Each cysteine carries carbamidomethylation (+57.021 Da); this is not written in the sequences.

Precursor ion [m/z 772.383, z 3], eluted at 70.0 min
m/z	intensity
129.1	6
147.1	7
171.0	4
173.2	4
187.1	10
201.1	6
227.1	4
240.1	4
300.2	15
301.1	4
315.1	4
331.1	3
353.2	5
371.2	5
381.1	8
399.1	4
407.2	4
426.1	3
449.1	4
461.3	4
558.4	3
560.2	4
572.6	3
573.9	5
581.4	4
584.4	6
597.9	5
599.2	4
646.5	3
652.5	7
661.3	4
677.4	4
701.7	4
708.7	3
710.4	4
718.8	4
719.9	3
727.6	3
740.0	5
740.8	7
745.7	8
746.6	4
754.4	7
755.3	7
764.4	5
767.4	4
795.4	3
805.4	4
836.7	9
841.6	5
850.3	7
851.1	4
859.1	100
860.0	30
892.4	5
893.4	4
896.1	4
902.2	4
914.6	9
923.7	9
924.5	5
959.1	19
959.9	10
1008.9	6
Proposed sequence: EGLVAEPEAQGDGGLSGSSLGEKK
Match confidence: 0.99
Calculated monoisotopic mass: 2314.1288 Da
Share of listed intensity explained: 44%
Backbone bonds with an ion: 11 of 23
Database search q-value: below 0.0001
Organism: Mus musculus
Order not shown by the fragments: E1-G2, P7-E8, A9-L15, G17-S18, S19-L20, G21-K23
Peak labels: 147.1 y1, 461.3 y4, 661.3 y6, 805.4 y8, 892.4 y9, 745.7 y16^2+, 859.1 y18^2+, 923.7 y19^2+, 959.1 y20^2+, 187.1 b2, 300.2 b3, 399.1 b4, 914.6 y19-H2O^2+, 893.4 y9 isotope

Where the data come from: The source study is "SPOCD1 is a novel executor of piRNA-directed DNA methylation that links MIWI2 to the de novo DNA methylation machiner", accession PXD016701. organism=Mus musculus. Conditions of this sample: material: foetal testis; time: embryonic day 16.5; genotype: wild type; treatment: benzonase; extract: anti-HA immunoprecipitation. Proteolytic enzyme: trypsin. Fragmentation: HCD; instrument: Orbitrap Fusion Lumos. Expect fragment mass errors of up to 0.5 m/z.